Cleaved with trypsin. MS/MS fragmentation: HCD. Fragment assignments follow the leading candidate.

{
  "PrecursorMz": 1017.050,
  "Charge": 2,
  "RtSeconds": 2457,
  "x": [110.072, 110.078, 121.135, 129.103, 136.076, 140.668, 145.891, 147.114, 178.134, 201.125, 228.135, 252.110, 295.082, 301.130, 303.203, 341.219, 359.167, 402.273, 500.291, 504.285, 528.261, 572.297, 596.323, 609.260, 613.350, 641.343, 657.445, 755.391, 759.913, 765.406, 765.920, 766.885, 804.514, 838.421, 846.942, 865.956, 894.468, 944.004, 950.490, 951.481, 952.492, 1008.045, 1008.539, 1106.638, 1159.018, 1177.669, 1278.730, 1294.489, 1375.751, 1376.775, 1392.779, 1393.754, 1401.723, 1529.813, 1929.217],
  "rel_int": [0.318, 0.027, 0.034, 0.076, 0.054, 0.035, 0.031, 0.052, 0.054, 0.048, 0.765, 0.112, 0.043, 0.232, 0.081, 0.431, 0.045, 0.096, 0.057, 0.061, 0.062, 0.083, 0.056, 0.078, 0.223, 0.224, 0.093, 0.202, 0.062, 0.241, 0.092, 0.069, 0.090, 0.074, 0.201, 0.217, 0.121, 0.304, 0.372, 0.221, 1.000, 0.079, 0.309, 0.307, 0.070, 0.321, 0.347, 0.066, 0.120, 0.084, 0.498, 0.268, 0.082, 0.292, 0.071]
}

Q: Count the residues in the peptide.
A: A total of 18 residues.

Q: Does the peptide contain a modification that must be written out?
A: None to report.

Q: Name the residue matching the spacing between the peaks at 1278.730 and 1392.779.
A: For a gap of 114.049, the match is asparagine (N), with residue mass 114.043.

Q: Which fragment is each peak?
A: b2+ (228.135), y13+ (1392.779), b3+ (341.219), y12+ (1278.730), y11+ (1177.669), H immonium (110.072), p-NH3++ (1008.539), y10+ (1106.638), b17++ (944.004), y14+ (1529.813), y14++ (765.406), YH internal (301.130), b5+ (641.343), a5+ (613.350), b15++ (865.956), b6+ (755.391), y15++ (846.942), b16++ (894.468), y13-NH3+ (1375.751), HN internal (252.110), y4+ (402.273), y6+ (657.445), y7+ (804.514), y3+ (303.203), p-H2O++ (1008.045), y1-H2O+ (129.103), b7-H2O+ (838.421), b13++ (766.885), NIYH internal (528.261), b4+ (504.285), Y immonium (136.076), y1+ (147.114)

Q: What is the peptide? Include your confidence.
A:
* INIYHNTASNTFRVVGVK | 99%